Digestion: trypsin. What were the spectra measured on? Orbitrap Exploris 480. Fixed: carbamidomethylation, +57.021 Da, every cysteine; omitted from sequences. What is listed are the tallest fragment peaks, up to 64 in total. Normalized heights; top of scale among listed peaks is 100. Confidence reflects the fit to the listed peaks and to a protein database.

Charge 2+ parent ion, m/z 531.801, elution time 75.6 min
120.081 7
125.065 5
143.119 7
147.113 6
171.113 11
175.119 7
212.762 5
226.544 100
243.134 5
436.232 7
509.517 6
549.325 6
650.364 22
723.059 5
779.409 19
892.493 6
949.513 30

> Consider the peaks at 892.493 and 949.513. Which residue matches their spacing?
Gap of 57.020 observed, consistent with residue mass 57.021 for glycine (G).

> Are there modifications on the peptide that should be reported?
No, none.

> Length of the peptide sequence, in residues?
A total of 9 residues.

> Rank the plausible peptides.
IGLETLFNR
Confidence in the match: 99%
Competing matches: none

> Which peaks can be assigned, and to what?
y8 949.513, y5 650.364, y6 779.409, b2 171.113, a2 143.119, imm F 120.081, y3 436.232, y1 175.119, y7 892.493, internal LE 243.134

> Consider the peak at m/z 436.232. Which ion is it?
m/z 436.232 is y3: the last 3 residues (FNR), charge 1+.

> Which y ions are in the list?
y1, y3, y5, y6, y7 and y8.

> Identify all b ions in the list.
b2.